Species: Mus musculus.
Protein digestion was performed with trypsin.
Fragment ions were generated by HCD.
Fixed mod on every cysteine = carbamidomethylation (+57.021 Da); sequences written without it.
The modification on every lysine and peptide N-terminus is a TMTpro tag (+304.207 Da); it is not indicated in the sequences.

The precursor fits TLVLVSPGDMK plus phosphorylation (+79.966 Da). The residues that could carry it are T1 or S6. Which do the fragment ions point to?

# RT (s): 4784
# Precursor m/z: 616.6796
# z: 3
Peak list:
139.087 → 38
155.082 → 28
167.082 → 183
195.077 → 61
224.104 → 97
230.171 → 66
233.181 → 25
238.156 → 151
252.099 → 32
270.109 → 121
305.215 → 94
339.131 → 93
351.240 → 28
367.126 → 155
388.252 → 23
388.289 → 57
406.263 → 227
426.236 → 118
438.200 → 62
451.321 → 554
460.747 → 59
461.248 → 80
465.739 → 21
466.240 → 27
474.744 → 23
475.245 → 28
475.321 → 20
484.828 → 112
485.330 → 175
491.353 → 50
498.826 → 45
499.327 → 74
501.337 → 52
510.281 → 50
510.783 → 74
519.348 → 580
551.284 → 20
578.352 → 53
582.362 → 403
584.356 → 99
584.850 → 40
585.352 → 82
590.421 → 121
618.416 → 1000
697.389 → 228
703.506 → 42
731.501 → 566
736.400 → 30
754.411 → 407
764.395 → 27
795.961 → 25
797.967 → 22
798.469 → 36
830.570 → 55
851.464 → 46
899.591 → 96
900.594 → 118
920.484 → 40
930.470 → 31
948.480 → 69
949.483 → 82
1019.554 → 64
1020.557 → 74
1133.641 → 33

The fragment evidence, b2 at 519.348, b3 at 618.416 and b4 at 731.501, agrees with S6 but not with T1. The modification is assigned to S6: TLVLVS(ph)PGDMK.

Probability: 0.99
Fragment matches:
m/z 618.416: b3
m/z 519.348: b2
m/z 731.501: b4
m/z 451.321: y1
m/z 754.411: y4
m/z 582.362: y2
m/z 697.389: y3
m/z 406.263: b1
m/z 590.421: a3
m/z 270.109: int. PGD
m/z 426.236: y5++
m/z 899.591: b6-H3PO4
m/z 305.215: intact tag
m/z 1020.557: y7-H3PO4 13C
m/z 1019.554: y7-H3PO4
m/z 460.747: y6-H3PO4++
m/z 830.570: b5
m/z 501.337: b2-H2O
m/z 510.281: y7-H3PO4++
m/z 491.353: a2
m/z 851.464: y5
m/z 703.506: a4
m/z 920.484: y6-H3PO4
m/z 1133.641: b8-H2O
m/z 736.400: y4-H2O
m/z 155.082: int. PG